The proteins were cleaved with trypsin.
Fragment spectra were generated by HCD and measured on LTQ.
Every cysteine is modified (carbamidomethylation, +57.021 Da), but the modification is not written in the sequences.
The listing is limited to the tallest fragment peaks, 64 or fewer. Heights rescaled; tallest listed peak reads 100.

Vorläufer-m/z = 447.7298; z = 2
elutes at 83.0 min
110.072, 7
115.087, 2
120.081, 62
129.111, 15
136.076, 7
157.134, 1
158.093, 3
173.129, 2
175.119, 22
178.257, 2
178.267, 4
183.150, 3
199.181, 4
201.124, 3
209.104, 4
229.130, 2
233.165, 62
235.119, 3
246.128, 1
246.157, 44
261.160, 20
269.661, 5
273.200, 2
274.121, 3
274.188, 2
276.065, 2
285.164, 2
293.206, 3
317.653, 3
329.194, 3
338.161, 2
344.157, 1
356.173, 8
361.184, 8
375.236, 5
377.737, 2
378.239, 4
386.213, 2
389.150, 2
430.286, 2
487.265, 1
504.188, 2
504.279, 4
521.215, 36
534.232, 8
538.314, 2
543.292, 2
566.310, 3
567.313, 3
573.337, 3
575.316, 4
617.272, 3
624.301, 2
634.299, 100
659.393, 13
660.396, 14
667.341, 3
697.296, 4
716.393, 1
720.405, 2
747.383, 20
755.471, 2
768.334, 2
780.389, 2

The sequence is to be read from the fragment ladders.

Neutral mass 893.445 Da (precursor m/z 447.7298, 2+).

Take water plus a proton (19.018) as the start and read the y series from the C-terminus:
y1 175.119: +156.101 = R
y2 246.157: +71.038 = A
y3 361.184: +115.027 = D
y4 521.215: +160.031 = C(+57.02)
y5 634.299: +113.084 = L/I
y6 747.383: +113.084 = L/I
What remains between the final y ion and the whole peptide (MH+)? 147.07 = F

The peptide assignment is FLLCDAR, for which the calculated mass is 893.443 Da. The mass differences alone cannot distinguish L from I.

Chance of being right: 99%
Labelled peaks:
| m/z | ion |
|---|---|
| 120.081 | imm(F) |
| 158.093 | y1-17 |
| 175.119 | y1 |
| 229.130 | y2-17 |
| 233.165 | a2 |
| 246.128 | internal LC-28 |
| 246.157 | y2 |
| 261.160 | b2 |
| 274.121 | internal LC |
| 276.065 | internal CD |
| 317.653 | y5^2+ |
| 344.157 | y3-17 |
| 361.184 | y3 |
| 389.150 | internal LCD |
| 504.188 | y4-17 |
| 521.215 | y4 |
| 617.272 | y5-17 |
| 634.299 | y5 |
| 747.383 | y6 |